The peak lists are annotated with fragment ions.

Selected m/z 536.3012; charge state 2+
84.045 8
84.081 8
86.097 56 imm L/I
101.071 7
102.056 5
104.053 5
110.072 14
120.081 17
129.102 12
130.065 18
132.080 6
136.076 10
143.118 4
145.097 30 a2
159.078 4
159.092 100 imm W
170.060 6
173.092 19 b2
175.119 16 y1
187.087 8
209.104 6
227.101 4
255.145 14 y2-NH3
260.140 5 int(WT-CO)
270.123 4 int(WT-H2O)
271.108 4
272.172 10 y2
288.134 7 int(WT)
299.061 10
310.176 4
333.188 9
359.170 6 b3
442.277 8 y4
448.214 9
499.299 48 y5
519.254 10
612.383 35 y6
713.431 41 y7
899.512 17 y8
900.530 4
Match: TAWTLGGLPR [99%]
Elemental formula: C49H78N14O13
Precursor mass error: +0.5 ppm
Intensity explained: 68%
Backbone bonds with an ion: 7 of 9
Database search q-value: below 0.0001
Protein: Glycosyl transferase, group 1 (MXAN_5332, Q1D1J1)
Protein positions: 55-64
Taxon: Myxococcus xanthus
Residues whose order the peaks leave open: T1-A2, G7-L8

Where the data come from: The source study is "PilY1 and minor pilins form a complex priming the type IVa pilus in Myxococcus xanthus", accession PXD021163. Organism of origin: Myxococcus xanthus DK 1622. Sample conditions: strain: DK1622 derivative. Enzyme: trypsin. Acquisition was done on Q Exactive.